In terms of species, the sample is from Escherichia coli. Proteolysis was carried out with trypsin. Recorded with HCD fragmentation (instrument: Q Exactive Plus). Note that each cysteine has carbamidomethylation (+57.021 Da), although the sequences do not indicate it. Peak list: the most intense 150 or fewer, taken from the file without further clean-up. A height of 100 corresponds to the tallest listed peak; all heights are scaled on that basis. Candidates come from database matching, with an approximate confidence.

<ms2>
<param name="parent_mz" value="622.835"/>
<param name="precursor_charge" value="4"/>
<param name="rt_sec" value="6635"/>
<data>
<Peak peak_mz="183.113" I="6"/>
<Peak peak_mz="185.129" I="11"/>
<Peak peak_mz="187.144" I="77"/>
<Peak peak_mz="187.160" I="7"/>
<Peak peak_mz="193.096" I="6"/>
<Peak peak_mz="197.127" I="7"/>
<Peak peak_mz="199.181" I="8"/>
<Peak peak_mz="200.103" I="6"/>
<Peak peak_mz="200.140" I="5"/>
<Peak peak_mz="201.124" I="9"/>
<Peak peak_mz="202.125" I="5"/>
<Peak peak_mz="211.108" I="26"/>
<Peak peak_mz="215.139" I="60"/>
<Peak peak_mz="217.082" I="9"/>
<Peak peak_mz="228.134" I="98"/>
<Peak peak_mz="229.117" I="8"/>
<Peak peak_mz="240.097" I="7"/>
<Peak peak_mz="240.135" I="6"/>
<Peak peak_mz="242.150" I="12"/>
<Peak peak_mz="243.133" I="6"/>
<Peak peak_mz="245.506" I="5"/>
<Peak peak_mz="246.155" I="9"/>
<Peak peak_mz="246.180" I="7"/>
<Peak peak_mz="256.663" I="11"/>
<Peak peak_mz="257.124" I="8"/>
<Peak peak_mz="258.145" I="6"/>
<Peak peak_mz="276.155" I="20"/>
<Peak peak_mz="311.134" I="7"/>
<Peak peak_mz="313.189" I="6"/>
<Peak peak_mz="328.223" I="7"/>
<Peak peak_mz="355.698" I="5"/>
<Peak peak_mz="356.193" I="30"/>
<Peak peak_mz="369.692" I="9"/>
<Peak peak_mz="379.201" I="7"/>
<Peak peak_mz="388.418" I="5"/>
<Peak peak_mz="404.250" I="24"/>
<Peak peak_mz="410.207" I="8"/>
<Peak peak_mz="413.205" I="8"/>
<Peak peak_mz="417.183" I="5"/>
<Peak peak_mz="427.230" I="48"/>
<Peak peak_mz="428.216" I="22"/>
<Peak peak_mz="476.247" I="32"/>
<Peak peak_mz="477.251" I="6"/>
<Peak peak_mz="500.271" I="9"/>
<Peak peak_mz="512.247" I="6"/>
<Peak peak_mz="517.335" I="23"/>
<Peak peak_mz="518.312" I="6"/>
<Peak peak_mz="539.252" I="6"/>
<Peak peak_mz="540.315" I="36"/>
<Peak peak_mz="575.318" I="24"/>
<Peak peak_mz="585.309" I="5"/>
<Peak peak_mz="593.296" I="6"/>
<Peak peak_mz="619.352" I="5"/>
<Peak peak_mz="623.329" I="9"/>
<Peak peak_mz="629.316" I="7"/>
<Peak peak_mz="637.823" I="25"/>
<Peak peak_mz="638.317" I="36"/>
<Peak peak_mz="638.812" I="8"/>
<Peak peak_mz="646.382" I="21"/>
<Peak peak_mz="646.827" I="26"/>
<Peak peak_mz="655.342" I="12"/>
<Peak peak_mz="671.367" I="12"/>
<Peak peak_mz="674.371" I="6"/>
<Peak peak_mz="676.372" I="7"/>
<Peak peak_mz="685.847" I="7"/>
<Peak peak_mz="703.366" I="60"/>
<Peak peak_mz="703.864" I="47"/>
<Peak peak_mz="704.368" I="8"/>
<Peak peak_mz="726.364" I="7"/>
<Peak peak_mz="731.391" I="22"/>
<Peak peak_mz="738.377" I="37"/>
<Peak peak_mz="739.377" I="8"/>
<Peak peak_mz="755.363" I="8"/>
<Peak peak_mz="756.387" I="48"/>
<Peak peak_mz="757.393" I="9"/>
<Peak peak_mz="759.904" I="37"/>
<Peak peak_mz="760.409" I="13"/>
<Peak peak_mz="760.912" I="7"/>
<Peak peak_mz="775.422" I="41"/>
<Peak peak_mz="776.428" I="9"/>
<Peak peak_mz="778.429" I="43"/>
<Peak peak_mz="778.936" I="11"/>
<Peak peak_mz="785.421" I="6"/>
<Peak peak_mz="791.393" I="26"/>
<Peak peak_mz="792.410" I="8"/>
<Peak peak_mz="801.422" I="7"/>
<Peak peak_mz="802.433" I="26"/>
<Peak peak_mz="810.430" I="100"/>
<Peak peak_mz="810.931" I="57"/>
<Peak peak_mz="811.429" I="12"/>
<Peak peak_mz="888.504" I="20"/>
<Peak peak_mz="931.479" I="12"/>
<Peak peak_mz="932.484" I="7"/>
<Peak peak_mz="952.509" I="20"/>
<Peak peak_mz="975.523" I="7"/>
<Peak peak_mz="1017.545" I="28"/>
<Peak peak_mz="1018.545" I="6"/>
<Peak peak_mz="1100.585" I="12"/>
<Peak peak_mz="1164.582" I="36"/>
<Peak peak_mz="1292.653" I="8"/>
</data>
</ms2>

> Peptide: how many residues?
The peptide has 21 residues.

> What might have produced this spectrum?
VQQAIDTITLLQM(ox)EIEELKEK
Est. probability: 99%
Lower-ranked matches: none

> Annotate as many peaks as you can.
y2 = 276.16; y3 = 404.25; y4 = 517.34; y5 = 646.38; y6 = 775.42; y7 = 888.50; y8 = 1017.55; y9 = 1164.58; y10++ = 646.83; y11++ = 703.37; y12++ = 759.90; y13++ = 810.43; b2 = 228.13; b3 = 356.19; b4 = 427.23; b5 = 540.32; b6 = 655.34; b7 = 756.39; y2-H2O = 258.15; y8-H2O++ = 500.27; y9-CH4SO = 1100.59; y10-H2O++ = 637.82; y11-CH4SO++ = 671.37; y13-CH4SO++ = 778.43; y13-H2O++ = 801.42; b2-NH3 = 211.11; b4-NH3 = 410.21; b6-NH3 = 638.32; b7-H2O = 738.38; b9-H2O = 952.51; a2 = 200.14; AI internal = 185.13; TI-CO internal = 187.14; TI-H2O internal = 197.13; QA internal = 200.10; ID-CO internal = 201.12; TI internal = 215.14; DT internal = 217.08; ID internal = 229.12; LQ internal = 242.15; EI internal = 243.13; QQ internal = 257.12; QAI internal = 313.19; ITL internal = 328.22; QAID internal = 428.22; y11++ M+1 = 703.86; y11++ M+2 = 704.37; b7-H2O M+1 = 739.38; b7 M+1 = 757.39; y12++ M+1 = 760.41; y12++ M+2 = 760.91; y6 M+1 = 776.43; y13-CH4SO++ M+1 = 778.94; y13++ M+1 = 810.93; y13++ M+2 = 811.43; y8 M+1 = 1018.55

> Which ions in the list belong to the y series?
y2, y3, y4, y5, y6, y7, y8, y9, y10, y11, y12 and y13.

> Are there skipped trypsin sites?
Total missed: 1 (after K19).

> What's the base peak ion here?
The peak at m/z 810.430 comes from y13++, that is, the last 13 residues (TLLQMEIEELKEK), charge 2+.

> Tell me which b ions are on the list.
b2, b3, b4, b5, b6 and b7.